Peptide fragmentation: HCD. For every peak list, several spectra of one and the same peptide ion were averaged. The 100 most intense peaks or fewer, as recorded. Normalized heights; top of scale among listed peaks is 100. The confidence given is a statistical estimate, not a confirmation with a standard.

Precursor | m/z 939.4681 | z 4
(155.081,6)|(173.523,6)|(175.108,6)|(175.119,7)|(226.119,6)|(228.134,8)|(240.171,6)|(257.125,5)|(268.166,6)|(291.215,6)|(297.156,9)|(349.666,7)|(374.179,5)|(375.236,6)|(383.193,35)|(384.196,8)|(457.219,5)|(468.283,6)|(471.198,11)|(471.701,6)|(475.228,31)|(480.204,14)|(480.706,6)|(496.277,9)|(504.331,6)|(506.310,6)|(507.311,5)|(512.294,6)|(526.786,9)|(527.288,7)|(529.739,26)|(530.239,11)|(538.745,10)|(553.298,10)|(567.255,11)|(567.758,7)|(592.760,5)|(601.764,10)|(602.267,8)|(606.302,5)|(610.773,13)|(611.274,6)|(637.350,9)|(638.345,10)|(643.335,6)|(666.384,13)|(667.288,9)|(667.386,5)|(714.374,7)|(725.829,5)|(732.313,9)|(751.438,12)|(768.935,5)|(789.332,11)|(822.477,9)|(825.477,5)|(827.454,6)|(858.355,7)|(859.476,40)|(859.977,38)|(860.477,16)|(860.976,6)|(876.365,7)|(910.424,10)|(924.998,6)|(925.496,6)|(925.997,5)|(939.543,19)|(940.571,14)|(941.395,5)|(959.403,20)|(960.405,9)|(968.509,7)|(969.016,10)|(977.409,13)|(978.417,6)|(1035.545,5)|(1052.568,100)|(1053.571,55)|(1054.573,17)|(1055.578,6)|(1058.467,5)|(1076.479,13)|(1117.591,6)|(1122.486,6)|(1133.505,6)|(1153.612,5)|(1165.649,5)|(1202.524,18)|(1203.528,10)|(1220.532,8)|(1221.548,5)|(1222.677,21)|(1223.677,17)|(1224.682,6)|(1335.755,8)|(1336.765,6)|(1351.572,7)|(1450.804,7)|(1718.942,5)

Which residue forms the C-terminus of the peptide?
Arginine (R)

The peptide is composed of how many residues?
Number of residues: 35.

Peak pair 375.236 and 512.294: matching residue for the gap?
A residue mass of 137.059, that of histidine (H), matches the observed gap of 137.058.

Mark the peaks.
  175.119 y1 +R
  375.236 y3 +SI
  512.294 y4 +H
  643.335 y5 +M
  714.374 y6 +A
  827.454 y7 +L
  1052.568 y9 +PQ
  526.786 y9 2+
  1165.649 y10 +I
  1222.677 y11 +G
  1335.755 y12 +I
  859.476 y16 2+
  924.998 y17 2+ +M
  968.509 y18 2+ +S
  1117.591 y21 2+ +ANL
  374.179 b2 +[iTRAQ4plex]-ND
  475.228 b3 +T
  732.313 b5 +PC[Carbamidomethyl]
  789.332 b6 +G
  876.365 b7 +S
  977.409 b8 +T
  1076.479 b9 +V
  1133.505 b10 +G
  1220.532 b11 +S
  1351.572 b12 +M
  1035.545 y9-NH3
  457.219 b3-H2O
  858.355 b7-H2O
  959.403 b8-H2O
  1058.467 b9-H2O
  1202.524 b11-H2O
  155.081 int(PG)
  226.119 int(PQ)
  228.134 int(NL)
  257.125 int(AAN)
  268.166 int(PGI)
  383.193 int(PGID)
  496.277 int(PGIDI)
  553.298 int(PGIDIG)
  602.267 int(PC[Carbamidomethyl]GSTV)
  384.196 int(PGID) M+1
  527.288 y9 2+ M+1
  859.977 y16 2+ M+1
  860.477 y16 2+ M+2
  860.976 y16 2+ M+3
  925.496 y17 2+ M+1
  925.997 y17 2+ M+2
  960.405 b8-H2O M+1
  969.016 y18 2+ M+1
  978.417 b8 M+1
  1053.571 y9 M+1
  1054.573 y9 M+2
  1055.578 y9 M+3
  1203.528 b11-H2O M+1
  1221.548 b11 M+1
  1223.677 y11 M+1
  1224.682 y11 M+2
  1336.765 y12 M+1

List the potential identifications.
[iTRAQ4plex]-NDTPC[Carbamidomethyl]GSTVGSMVAANLSMPGIDIGIPQLAMHSIR
Confidence in the match: 0.99

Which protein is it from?
Aspartyl aminopeptidase (M18AAP, Q8I2J3), residues 503 to 537.

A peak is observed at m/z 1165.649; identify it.
The peak at m/z 1165.649 belongs to y10, i.e. the last 10 residues (IPQLAMHSIR), charge 1+.

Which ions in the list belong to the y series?
y1, y3, y4, y5, y6, y7, y9, y10, y11, y12, y16, y17, y18 and y21.